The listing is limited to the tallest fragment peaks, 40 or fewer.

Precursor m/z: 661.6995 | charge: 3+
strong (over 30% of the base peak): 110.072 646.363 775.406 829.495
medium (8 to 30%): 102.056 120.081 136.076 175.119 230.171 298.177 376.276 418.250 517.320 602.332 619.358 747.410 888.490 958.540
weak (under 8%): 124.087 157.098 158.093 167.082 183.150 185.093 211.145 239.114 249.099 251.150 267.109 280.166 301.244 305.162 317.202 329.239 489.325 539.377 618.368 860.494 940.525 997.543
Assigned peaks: 102.056 = Imm-E, 110.072 = Imm-H, 120.081 = Imm-F, 157.098 = int PS-CO, 158.093 = y1-NH3, 167.082 = int PS-H2O, 175.119 = y1, 183.150 = int PI-CO, 185.093 = int PS, 211.145 = int PI, 230.171 = whole tag, 239.114 = int HE-CO, 249.099 = int HE-H2O, 251.150 = int LH, 267.109 = int HE, 280.166 = int IPS-H2O, 298.177 = int IPS, 305.162 = y2-NH3, 317.202 = b1, 418.250 = b2, 489.325 = a3, 517.320 = b3, 602.332 = y5-NH3, 618.368 = a4, 619.358 = y5, 646.363 = b4, 747.410 = a5, 775.406 = b5, 829.495 = y7, 860.494 = a6, 888.490 = b6, 940.525 = y8-H2O, 958.540 = y8
First choice: (+229.16)-STVEELHEPIPSLFR 99%
Modified residues: a TMT 6/10/11-plex tag on the N-terminus
Monoisotopic mass: 1982.0676 Da
Explained intensity: 92%
Bond coverage: 10 of 14
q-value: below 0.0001
Neutral mass: 1982.077 Da

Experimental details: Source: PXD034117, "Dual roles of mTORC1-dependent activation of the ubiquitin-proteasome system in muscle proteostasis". The sample is from Mus musculus. Conditions of this sample: material: skeletal muscle. Protease used: trypsin. The data come from Q Exactive HF.